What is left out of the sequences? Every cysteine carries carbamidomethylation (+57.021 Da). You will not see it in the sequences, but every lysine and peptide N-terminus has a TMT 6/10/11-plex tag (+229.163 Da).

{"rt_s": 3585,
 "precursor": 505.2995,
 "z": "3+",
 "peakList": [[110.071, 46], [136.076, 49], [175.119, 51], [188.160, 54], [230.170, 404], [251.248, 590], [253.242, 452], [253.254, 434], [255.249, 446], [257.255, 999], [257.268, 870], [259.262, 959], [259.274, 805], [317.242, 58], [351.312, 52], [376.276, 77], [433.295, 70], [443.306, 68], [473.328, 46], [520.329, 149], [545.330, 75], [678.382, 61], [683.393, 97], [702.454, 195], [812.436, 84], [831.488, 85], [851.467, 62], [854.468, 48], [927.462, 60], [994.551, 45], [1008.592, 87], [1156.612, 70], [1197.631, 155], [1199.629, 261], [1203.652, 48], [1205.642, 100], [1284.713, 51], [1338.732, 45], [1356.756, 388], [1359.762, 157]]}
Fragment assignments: 376.28 (y1), 433.30 (y2), 520.33 (y3), 683.39 (y4), 812.44 (y5), 927.46 (y6), 702.45 (b2), 994.55 (b4), 136.08 (Y immonium), 230.17 (intact tag)
Suggested sequence: KDEYSGK
Certainty: 90%
Next best: n/a
Mass error: +0.7 ppm; Intensity explained: 14%; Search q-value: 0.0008; Taxon: Mytilus galloprovincialis

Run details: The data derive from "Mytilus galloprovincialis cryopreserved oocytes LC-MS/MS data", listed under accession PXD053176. The sample derives from Mytilus galloprovincialis. Sample details: material: oocytes; multiplexed conditions: seawater control, DMSO 1.5 M, ethylene glycol 1.5 M, each cryoprotectant with flash freezing or monitored slow freezing; fraction: 4. Proteolytic enzyme: trypsin. Which instrument? LTQ Orbitrap Elite.